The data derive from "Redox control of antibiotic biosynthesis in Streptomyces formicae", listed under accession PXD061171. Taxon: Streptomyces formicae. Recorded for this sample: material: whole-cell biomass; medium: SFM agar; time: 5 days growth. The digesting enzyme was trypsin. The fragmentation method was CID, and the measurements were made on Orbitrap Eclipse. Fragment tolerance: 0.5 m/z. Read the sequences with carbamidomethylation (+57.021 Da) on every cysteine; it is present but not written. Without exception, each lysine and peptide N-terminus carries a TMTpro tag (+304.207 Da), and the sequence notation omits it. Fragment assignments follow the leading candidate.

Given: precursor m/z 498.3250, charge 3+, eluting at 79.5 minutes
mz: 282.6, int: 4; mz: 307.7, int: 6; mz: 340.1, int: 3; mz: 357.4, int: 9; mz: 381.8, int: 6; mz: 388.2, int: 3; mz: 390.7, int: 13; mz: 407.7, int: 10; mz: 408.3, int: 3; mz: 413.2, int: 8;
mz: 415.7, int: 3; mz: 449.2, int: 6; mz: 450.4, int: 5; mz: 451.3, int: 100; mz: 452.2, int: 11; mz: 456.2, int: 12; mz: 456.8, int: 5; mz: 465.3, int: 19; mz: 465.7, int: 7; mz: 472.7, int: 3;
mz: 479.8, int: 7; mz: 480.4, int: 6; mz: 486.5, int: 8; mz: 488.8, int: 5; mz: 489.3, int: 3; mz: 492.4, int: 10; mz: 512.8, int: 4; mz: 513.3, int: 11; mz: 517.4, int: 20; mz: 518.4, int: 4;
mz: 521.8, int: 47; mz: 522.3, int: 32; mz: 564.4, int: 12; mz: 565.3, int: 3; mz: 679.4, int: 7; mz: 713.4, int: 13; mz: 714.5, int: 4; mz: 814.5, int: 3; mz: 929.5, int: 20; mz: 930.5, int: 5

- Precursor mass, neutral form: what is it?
  1491.953 Da, obtained as 3 × (m/z − 1.00728).

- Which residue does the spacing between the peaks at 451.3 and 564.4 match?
  The spacing of 113.1 matches leucine or isoleucine (L/I), whose residue mass is 113.1.

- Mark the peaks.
  451.3: y(1)
564.4: y(2)
679.4: y(3)
390.7: y(4)++
488.8: y(6)++
517.4: b(2)
713.4: b(4)
357.4: b(4)++
814.5: b(5)
407.7: b(5)++
929.5: b(6)
465.3: b(6)++
521.8: b(7)++
381.8: y(4)-H2O++
479.8: y(6)-H2O++
456.2: b(6)-H2O++
512.8: b(7)-H2O++
492.4: precursor-H2O+++
452.2: y(1) isotope
518.4: b(2) isotope
565.3: y(2) isotope
714.5: b(4) isotope
930.5: b(6) isotope

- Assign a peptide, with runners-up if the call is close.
  LVPVTDLK [secure]

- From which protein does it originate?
  ATPase involved in DNA repair (KY5_1296, A0A291Q4B5), residues 290 to 297; the same sequence is also encoded elsewhere (other genes: 1).